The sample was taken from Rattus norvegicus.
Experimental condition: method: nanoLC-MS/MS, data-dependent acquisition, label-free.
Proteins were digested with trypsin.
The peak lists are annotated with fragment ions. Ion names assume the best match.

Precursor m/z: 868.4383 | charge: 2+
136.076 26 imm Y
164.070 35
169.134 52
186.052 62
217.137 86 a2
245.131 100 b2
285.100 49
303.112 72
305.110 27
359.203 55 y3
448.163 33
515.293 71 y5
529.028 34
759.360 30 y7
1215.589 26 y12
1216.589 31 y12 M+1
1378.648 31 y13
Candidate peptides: {"LMIYGATNLEDGVPSR": "fairly high, 90%"}
Chemical formula: C75H122N20O25S
Error: +0.6 ppm
Explained intensity: 56%
Backbone bonds with an ion: 6 of 15
Precursor neutral mass: 1734.862 Da
Residues whose order the peaks leave open: L1-M2, G5-L9, E10-D11, G12-V13, P14-R16